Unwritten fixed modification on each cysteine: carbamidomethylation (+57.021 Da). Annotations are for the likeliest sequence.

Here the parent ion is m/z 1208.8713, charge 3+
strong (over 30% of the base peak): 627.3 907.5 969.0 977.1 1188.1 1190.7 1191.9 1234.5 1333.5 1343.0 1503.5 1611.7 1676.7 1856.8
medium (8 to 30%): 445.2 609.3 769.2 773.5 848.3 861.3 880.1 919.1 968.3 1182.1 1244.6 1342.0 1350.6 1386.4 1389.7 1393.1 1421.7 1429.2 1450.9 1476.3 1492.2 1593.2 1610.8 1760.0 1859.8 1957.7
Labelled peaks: 609.3 = y5, 769.2 = y14(2+), 919.1 = y17(2+) +AQT, 1234.5 = y23(2+), 1342.0 = y25(2+) +SQ, 1429.2 = y27(2+) +SS, 1610.8 = y30(2+) +SEF, 1859.8 = b17
Interpretation: FQESEFSSSQGEDENSAQTSPMASVNKIEYAAR, probability 90%
Mass error: -1.0 ppm
Explained intensity: 17%
Protein match: Family with sequence similarity 169, member A (Fam169a, A0A8I6G2A6)
Taxon: Rattus norvegicus
Measured neutral mass: 3623.592 Da
Order not fixed by the main ion series: F1-E3, S4-F6, S9-Q10, G11-S16, Q18-T19, S20-I28, E29-R33

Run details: Origin (species): Rattus norvegicus. Proteins were subjected to digestion with trypsin. MS/MS acquired on LTQ Orbitrap Velos. Fragments were measured at unit resolution, so match them within 0.5 m/z.